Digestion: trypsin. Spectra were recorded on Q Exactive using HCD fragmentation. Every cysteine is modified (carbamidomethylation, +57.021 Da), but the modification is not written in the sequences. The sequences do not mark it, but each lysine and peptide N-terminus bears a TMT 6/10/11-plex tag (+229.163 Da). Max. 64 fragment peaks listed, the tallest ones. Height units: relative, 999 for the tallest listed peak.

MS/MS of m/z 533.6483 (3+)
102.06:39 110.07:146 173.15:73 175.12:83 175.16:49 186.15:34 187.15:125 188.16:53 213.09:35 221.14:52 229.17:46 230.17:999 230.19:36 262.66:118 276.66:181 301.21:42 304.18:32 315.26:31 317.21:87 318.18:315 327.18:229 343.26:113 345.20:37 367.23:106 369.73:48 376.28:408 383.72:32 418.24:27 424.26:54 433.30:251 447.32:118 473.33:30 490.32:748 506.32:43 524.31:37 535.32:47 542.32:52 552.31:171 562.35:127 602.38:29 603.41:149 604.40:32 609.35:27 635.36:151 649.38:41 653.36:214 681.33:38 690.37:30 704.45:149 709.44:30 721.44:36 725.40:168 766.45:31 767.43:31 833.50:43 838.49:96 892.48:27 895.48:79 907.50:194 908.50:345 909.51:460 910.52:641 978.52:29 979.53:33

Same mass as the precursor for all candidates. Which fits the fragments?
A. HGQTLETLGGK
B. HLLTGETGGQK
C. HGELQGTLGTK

It's A: HGQTLETLGGK.

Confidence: 99%
Ion assignments: cleaved tag at 230.17 | y3 at 490.32 | y1 at 376.28 | b4-H2O++ at 318.18 | y2 at 433.30 | b4++ at 327.18 | b4 at 653.36 | b3++ at 276.66 | b3 at 552.31 | b4-H2O at 635.36 | y4 at 603.41 | y5 at 704.45 | immonium H at 110.07 | b1 at 367.23 | b6 at 895.48 | y6 at 833.50 | immonium E at 102.06 | y8++ at 524.31 | b7-H2O isotope at 979.53 | b5++ at 383.72 | b5 at 766.45 | b7-H2O at 978.52